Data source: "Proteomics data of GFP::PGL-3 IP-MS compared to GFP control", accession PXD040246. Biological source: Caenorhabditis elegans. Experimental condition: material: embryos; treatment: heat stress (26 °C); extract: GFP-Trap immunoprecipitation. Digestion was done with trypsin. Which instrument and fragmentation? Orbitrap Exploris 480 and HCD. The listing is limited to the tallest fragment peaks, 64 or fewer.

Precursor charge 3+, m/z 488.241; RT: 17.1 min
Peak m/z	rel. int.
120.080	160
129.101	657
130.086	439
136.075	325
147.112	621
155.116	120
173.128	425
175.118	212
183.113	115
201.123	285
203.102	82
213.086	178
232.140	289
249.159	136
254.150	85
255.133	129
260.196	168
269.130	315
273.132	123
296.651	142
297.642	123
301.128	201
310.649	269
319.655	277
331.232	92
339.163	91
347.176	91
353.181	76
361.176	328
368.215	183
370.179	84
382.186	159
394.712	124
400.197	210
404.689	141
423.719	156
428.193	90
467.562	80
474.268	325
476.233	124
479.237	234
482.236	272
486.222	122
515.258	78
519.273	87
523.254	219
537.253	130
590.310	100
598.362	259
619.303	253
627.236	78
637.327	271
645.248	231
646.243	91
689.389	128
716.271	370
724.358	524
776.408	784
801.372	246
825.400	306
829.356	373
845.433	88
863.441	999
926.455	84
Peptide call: HYVHTTSYLEGR (prob. 0.99)
Elemental formula: C65H95N19O20 | Calculated mass: 1461.7001 Da | Protein: HotDog ACOT-type domain-containing protein (CELE_T07D3.9, O16725) | Observed mass: 1461.701 Da
Ions assigned: 136.075 immonium Y; 175.118 y1; 232.140 y2; 269.130 b4²⁺; 273.132 a2; 301.128 b2; 310.649 b5-H2O²⁺; 319.655 b5²⁺; 361.176 y3; 370.179 b6²⁺; 382.186 b3-H2O; 400.197 b3; 404.689 b7-H2O²⁺; 474.268 y4; 482.236 precursor-H2O³⁺; 486.222 b8-H2O²⁺; 523.254 y9-H2O²⁺; 537.253 b4; 637.327 y5; 724.358 y6; 825.400 y7; 926.455 y8